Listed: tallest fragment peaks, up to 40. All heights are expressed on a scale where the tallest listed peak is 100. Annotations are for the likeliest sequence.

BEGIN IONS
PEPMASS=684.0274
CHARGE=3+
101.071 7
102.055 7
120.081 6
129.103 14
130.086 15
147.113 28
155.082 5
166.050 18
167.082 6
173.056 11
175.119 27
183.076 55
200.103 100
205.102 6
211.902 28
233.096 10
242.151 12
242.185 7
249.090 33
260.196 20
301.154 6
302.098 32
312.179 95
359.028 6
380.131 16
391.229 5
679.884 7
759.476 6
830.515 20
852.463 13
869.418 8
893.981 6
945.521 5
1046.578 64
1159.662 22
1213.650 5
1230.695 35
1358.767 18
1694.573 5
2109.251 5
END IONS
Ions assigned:
ion	m/z
y1 +K	147.11
y2 +L	260.20
y6	759.48
y7 +A	830.52
y8 +D	945.52
y9 +T	1046.58
y10 +I	1159.66
y11 +A	1230.70
y12 +Q	1358.77
y12 2+	679.88
y15 2+ +TMI	852.46
b2 +AQ	200.10
y1-H2O	129.10
y1-NH3	130.09
y2-H2O	242.19
b2-NH3	183.08
internal-TM-CO	205.10
internal-TM	233.10
internal-IQ	242.15
internal-M(+15.99)T	249.09
internal-M(+15.99)TM	380.13
imm(Q)	101.07
imm(E)	102.06
Ranked matches:
#1 AQM(+15.99)TMIQAITDALRTELK	fairly high
#2 AQMTM(+15.99)IQAITDALRTELK	very low
Mods: oxidation on M3; Error: +0.3 ppm; Cleavages seen: 11 of 17; Protein match: Pyruvate dehydrogenase E1 component subunit beta (pdhB, P21882); Observed mass: 2049.060 Da

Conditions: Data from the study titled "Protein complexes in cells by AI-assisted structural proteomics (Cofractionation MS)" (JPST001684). Material from Bacillus subtilis subsp. subtilis str. 168 was analysed. Digestion enzyme: trypsin. The experiment used Q Exactive as its mass spectrometer.